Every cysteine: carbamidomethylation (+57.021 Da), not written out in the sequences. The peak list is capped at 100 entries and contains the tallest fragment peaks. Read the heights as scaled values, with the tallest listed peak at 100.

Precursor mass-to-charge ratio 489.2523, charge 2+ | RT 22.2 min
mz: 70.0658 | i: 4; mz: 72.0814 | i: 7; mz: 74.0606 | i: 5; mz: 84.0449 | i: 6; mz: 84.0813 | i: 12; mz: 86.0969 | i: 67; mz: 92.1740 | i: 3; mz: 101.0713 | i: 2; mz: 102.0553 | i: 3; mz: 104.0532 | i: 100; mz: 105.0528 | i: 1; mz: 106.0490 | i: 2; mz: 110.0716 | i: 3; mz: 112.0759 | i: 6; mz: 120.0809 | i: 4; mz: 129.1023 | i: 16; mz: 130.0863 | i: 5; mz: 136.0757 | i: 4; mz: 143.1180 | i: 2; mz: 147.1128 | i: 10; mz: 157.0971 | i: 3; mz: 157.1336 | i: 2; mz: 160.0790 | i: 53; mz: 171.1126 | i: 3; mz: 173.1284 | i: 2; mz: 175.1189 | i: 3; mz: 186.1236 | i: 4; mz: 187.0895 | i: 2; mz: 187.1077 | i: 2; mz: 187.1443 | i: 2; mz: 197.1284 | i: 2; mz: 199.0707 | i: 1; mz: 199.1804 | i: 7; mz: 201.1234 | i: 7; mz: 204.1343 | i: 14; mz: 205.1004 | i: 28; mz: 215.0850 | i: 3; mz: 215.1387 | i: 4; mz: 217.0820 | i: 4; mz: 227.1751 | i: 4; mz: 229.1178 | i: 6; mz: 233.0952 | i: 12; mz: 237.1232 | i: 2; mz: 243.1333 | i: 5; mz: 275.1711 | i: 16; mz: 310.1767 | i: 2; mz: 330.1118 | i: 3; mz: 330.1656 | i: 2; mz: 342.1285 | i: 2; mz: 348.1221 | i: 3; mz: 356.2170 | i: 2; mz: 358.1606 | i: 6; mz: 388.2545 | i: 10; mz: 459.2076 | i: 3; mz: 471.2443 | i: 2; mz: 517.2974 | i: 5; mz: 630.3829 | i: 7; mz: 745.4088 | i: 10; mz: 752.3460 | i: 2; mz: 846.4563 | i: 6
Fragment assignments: y1 +K at 147.1128, y2 +G at 204.1343, y3 +A at 275.1711, y4 +L at 388.2545, y5 +E at 517.2974, y6 +L at 630.3829, y7 +D at 745.4088, y8 +T at 846.4563, b2 +MT at 233.0952, b3 +D at 348.1221, y1-H2O at 129.1023, y1-NH3 at 130.0863, y2-H2O at 186.1236, y2-NH3 at 187.1077, b2-H2O at 215.0850, b3-H2O at 330.1118, a2 at 205.1004, TD-H2O internal at 199.0707, DL-CO internal at 201.1234, LE-CO internal at 215.1387, TD internal at 217.0820, DL internal at 229.1178, LE internal at 243.1333, TDL internal at 330.1656, LEL internal at 356.2170, DLE internal at 358.1606, TDLE internal at 459.2076, DLEL internal at 471.2443, imm. T at 74.0606, imm. E-H2O at 84.0449, imm. K-NH3 at 84.0813, imm. L/I at 86.0969, imm. E at 102.0553, imm. M at 104.0532
What it could be:
- MTDLELAGK 99%
Modified residues: none; Calculated monoisotopic mass: 976.4899 Da; Precursor error: +0.1 ppm; Intensity explained: 75%; Species: Aliivibrio salmonicida; Observed mass: 976.490 Da; Order not shown by the fragments: none

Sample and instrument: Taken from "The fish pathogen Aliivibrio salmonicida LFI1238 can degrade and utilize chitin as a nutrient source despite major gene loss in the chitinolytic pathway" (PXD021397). The sample analysed here came from Aliivibrio salmonicida LFI1238. Sample conditions: strain: LFI1238; medium: minimal medium with 1% beta-chitin as sole carbon source; time: mid-exponential phase. The peptides come from proteins digested with trypsin. MS2 spectra: HCD, acquired on Q Exactive.